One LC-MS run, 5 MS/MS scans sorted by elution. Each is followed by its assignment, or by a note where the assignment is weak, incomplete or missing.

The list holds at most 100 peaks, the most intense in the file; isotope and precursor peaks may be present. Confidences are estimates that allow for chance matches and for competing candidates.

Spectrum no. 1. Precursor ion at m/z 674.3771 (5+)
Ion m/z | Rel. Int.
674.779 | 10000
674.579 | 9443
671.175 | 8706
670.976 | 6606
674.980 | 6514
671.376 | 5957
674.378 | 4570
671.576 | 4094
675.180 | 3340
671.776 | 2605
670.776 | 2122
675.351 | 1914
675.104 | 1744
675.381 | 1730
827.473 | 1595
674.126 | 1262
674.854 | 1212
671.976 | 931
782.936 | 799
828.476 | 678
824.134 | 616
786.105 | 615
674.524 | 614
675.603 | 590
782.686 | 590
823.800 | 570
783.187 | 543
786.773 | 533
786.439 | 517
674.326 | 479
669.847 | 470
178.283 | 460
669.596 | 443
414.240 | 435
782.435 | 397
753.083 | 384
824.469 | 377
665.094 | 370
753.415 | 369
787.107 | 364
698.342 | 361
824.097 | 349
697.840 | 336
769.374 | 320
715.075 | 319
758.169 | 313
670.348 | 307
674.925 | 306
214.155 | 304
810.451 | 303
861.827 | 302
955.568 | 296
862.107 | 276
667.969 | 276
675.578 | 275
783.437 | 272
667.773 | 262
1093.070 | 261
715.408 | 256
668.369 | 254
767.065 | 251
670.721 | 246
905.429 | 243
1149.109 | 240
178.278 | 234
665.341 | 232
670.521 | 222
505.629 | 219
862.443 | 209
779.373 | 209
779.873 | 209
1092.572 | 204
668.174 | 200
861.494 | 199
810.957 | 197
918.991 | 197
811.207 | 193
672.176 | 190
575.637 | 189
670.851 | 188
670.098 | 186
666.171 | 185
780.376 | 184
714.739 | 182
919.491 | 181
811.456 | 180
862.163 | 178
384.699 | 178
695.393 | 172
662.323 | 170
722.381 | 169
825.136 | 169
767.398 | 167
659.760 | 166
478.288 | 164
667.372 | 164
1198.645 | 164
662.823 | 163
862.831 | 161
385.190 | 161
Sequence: QLVNHGHILVDGSRVDIPSYLVKPGQTIGVR
Confidence in the match: 90%
Could also be: none in contention
PTMs: none; Theoretical neutral mass: 3366.8524 Da; Explained intensity: 70%; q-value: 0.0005; Protein: Small ribosomal subunit protein uS4 (rpsD, P21466)
Fragment annotation:
a2	214.155
b7-H2O++	384.699
b7-NH3++	385.190
y8++	414.240
y9++	478.288
y14+++	505.629
precursor-H2O^5	670.776
precursor-NH3^5	670.976
precursor-NH3^5 iso1	671.175
precursor-NH3^5 iso2	671.376
precursor-NH3^5 iso3	671.576
precursor^5	674.378
precursor^5 iso1	674.579
precursor^5 iso2	674.779
precursor^5 iso3	674.980
y20+++	714.739
y20+++ iso1	715.075
y20+++ iso2	715.408
y21+++	753.083
y21+++ iso1	753.415
b7-NH3	769.374
y22+++	786.105
y22+++ iso1	786.439
y22+++ iso2	786.773
y22+++ iso3	787.107
y8-NH3	810.451
y8-NH3 iso1	811.456
y23+++	823.800
y23+++ iso1	824.134
y23+++ iso2	824.469
y8	827.473
y8 iso1	828.476
y24+++	861.494
y24+++ iso1	861.827
y24+++ iso2	862.163
b17-NH3++	918.991
b17-NH3++ iso1	919.491
y9	955.568
b20-NH3++	1092.572
b20-NH3++ iso1	1093.070
b21-NH3++	1149.109
b22-NH3++	1198.645

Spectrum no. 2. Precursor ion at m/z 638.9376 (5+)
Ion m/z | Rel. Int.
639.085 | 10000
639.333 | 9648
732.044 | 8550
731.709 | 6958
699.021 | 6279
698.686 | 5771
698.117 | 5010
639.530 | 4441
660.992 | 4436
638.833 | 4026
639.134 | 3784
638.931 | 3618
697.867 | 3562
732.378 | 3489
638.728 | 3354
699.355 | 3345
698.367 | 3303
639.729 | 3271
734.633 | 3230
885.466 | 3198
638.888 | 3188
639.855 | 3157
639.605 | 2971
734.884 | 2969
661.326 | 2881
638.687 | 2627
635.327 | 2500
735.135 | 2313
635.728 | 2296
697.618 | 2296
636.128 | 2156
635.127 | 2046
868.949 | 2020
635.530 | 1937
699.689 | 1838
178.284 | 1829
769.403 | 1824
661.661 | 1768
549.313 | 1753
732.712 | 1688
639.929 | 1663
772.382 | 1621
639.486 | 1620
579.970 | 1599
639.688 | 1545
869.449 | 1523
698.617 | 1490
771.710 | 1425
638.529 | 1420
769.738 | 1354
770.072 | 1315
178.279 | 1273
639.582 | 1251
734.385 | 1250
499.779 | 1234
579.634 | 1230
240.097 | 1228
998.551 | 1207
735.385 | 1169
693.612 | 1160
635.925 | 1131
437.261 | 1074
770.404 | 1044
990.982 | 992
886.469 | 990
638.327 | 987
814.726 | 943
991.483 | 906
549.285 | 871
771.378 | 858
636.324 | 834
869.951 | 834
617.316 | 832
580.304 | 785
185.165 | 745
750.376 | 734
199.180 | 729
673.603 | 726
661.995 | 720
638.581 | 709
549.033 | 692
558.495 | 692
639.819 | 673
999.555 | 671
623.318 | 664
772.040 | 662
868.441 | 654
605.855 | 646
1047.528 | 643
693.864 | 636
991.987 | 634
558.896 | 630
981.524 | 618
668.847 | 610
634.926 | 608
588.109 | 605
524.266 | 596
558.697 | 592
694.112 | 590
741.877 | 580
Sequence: LINSETNLLVLDEPTNHLDADAKEELKR
Confidence in the match: 90%
Could also be: none in contention
PTMs: none; Theoretical neutral mass: 3189.6517 Da; Explained intensity: 41%; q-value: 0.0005; Protein: Uncharacterized ABC transporter ATP-binding protein YfmM (yfmM, O34512)
Fragment annotation:
a2	199.180
y7++	437.261
y15+++	579.634
y15+++ iso1	579.970
y15+++ iso2	580.304
precursor-NH3^5	635.530
precursor-NH3^5 iso1	635.728
precursor-NH3^5 iso2	635.925
precursor-NH3^5 iso3	636.128
y17+++	660.992
y17+++ iso1	661.326
y17+++ iso2	661.661
y17+++ iso3	661.995
y18+++	698.686
y18+++ iso1	699.021
y18+++ iso2	699.355
y18+++ iso3	699.689
y19+++	731.709
y19+++ iso1	732.044
y19+++ iso2	732.378
y19+++ iso3	732.712
y20+++	769.403
y20+++ iso1	769.738
y20+++ iso2	770.072
y20+++ iso3	770.404
b7	772.382
b8-NH3	868.441
y15++	868.949
y15++ iso1	869.449
y15++ iso2	869.951
b8	885.466
b8 iso1	886.469
b9-NH3	981.524
y17++	990.982
y17++ iso1	991.483
y17++ iso2	991.987
b9	998.551
b9 iso1	999.555
y18++	1047.528

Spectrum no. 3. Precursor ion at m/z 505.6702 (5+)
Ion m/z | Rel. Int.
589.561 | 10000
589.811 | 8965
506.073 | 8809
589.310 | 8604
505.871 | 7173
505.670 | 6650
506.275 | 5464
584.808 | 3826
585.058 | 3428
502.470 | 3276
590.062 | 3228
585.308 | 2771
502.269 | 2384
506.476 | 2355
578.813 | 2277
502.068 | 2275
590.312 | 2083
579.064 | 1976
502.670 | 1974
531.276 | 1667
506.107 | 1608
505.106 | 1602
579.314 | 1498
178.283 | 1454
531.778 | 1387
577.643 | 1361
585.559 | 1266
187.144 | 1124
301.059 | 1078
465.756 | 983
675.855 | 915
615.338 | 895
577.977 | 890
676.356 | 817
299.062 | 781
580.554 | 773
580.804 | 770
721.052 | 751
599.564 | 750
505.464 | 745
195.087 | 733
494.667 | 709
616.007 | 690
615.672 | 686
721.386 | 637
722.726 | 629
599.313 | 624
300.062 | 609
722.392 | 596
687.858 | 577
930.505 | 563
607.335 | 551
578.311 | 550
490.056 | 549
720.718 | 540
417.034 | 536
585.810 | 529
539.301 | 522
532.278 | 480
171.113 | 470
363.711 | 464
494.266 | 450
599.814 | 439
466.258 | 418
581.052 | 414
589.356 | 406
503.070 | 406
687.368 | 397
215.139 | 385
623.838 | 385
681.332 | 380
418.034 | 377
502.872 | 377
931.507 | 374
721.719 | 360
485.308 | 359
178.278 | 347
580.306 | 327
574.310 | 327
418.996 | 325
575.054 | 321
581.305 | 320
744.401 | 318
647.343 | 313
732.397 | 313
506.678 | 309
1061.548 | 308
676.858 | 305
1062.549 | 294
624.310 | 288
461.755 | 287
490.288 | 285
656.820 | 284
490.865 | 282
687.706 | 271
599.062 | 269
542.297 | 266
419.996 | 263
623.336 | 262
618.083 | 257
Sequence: GLGHTGGTIDKLEAIMGFHVELTK
Confidence in the match: 99%
Could also be: none in contention
PTMs: none; Theoretical neutral mass: 2523.3155 Da; Explained intensity: 46%; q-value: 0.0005; Protein: Pyrimidine-nucleoside phosphorylase (pdp, P39142)
Fragment annotation:
b2	171.113
y6++	363.711
y8++	465.756
y8++ iso1	466.258
y4	490.288
y23^5	494.266
precursor-H2O^5	502.068
precursor-NH3^5	502.269
precursor-NH3^5 iso1	502.470
precursor-NH3^5 iso2	502.670
precursor-NH3^5 iso3	502.872
precursor^5	505.670
precursor^5 iso1	505.871
precursor^5 iso2	506.073
precursor^5 iso3	506.275
y9++	531.276
y9++ iso1	531.778
y9++ iso2	532.278
y14+++	539.301
y15+++	577.643
y15+++ iso1	577.977
y15+++ iso2	578.311
y10-H2O++	578.813
y10-H2O++ iso1	579.314
y5	589.356
y16+++	615.338
y16+++ iso1	615.672
y16+++ iso2	616.007
y11++	623.336
y11++ iso1	623.838
b14++	675.855
b14++ iso1	676.356
b14++ iso2	676.858
b8	681.332
y12++	687.858
y20+++	720.718
y20+++ iso1	721.052
y20+++ iso2	721.386
y20+++ iso3	721.719
b15++	732.397
y13++	744.401
y8	930.505
y8 iso1	931.507
y9	1061.548
y9 iso1	1062.549

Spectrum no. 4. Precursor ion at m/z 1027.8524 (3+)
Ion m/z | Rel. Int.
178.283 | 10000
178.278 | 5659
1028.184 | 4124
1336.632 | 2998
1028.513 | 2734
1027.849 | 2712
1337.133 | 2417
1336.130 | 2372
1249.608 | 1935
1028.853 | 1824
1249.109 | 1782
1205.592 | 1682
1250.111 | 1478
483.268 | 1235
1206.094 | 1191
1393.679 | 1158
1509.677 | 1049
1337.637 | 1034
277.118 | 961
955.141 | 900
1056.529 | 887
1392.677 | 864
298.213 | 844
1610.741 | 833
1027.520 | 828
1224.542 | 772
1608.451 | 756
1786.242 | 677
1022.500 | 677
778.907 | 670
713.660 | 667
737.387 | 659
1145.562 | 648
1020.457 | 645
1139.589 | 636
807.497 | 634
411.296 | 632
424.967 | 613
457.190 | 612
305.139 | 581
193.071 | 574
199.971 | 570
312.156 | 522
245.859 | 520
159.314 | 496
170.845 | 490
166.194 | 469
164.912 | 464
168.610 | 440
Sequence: AILIC[+71.0371]SPSNPTGSVYSKEELNEIAEFAK
Confidence in the match: 60%
Could also be: none in contention
Fragment annotation:
b3	298.213
b4	411.296
precursor+++	1027.849
precursor+++ iso1	1028.184
precursor+++ iso2	1028.513
precursor+++ iso3	1028.853
y19++	1056.529
y22++	1205.592
y22++ iso1	1206.094
y23++	1249.109
y23++ iso1	1249.608
y23++ iso2	1250.111
y24++	1336.130
y24++ iso1	1336.632
y24++ iso2	1337.133
y24++ iso3	1337.637
y25++	1392.677

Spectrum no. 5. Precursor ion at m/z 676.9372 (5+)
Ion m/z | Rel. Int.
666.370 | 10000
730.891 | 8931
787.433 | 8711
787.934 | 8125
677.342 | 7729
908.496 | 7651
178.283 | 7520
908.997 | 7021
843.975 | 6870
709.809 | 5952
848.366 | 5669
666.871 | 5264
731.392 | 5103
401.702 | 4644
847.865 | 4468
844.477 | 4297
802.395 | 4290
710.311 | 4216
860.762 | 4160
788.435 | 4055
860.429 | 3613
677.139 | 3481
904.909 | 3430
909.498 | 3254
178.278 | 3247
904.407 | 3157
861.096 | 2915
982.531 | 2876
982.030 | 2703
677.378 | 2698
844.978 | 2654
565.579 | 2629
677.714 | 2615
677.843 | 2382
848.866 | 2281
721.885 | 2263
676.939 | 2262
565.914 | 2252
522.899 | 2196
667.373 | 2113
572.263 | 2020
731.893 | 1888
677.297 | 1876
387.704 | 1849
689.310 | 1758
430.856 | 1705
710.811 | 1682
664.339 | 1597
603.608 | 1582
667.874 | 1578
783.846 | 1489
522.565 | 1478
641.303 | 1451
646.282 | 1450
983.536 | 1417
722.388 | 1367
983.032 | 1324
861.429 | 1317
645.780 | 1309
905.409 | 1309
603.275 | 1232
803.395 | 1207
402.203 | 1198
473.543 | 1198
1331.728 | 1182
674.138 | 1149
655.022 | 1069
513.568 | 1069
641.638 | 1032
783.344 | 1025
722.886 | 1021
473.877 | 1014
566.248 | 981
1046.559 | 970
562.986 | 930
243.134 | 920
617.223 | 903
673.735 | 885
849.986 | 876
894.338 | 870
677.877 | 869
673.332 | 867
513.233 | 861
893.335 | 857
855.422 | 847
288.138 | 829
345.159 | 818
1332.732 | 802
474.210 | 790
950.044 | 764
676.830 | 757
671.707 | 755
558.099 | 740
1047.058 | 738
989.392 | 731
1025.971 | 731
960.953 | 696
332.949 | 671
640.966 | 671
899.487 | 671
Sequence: SHHNVGGLPEDM(ox)QFELIEPLNTLFKDEVR
Confidence in the match: 90%
Could also be: none in contention
PTMs: oxidation on M12; Theoretical neutral mass: 3379.6507 Da; Explained intensity: 84%; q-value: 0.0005; Protein: GMP synthase [glutamine-hydrolyzing] (guaA, P29727)
Fragment annotation:
internal-EL	243.134
b5++	288.138
b7++	345.159
b8++	401.702
b8++ iso1	402.203
b12+++	430.856
b13+++	473.543
b13+++ iso1	473.877
b13+++ iso2	474.210
b14+++	522.565
b14+++ iso1	522.899
y14+++	562.986
b15+++	565.579
b15+++ iso1	565.914
b15+++ iso2	566.248
b11++	572.263
b16+++	603.275
b16+++ iso1	603.608
internal-PEDM(ox)Q	617.223
b17+++	640.966
b17+++ iso1	641.303
b17+++ iso2	641.638
b12++	645.780
b12++ iso1	646.282
y16+++	655.022
y11++	666.370
y11++ iso1	666.871
y11++ iso2	667.373
y11++ iso3	667.874
precursor-H2O^5	673.332
precursor^5	676.939
precursor^5 iso1	677.139
precursor^5 iso2	677.342
b7	689.310
b13++	709.809
b13++ iso1	710.311
b13++ iso2	710.811
y12-H2O++	721.885
y12-H2O++ iso1	722.388
y12-H2O++ iso2	722.886
y12++	730.891
y12++ iso1	731.392
y12++ iso2	731.893
b14++	783.344
b14++ iso1	783.846
y13++	787.433
y13++ iso1	787.934
y13++ iso2	788.435
b8	802.395
b8 iso1	803.395
y14++	843.975
y14++ iso1	844.477
y14++ iso2	844.978
b15++	847.865
b15++ iso1	848.366
b15++ iso2	848.866
y21+++	860.429
y21+++ iso1	860.762
y21+++ iso2	861.096
y21+++ iso3	861.429
y15-H2O++	899.487
b16++	904.407
b16++ iso1	904.909
b16++ iso2	905.409
y15++	908.496
y15++ iso1	908.997
y15++ iso2	909.498
b17++	960.953
y16++	982.030
y16++ iso1	982.531
y16++ iso2	983.032
y16++ iso3	983.536
y11	1331.728
y11 iso1	1332.732

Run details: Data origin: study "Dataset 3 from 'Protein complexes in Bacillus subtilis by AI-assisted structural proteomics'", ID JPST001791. Sample species: Bacillus subtilis subsp. subtilis str. 168. Sample conditions: strain: 168; material: cells, soluble proteome; treatment: in-cell crosslinking with DSSO; extract: crosslinked peptides enriched by cation exchange and size exclusion chromatography. Peptides were produced with trypsin as the protease. Instrument = Orbitrap Fusion Lumos.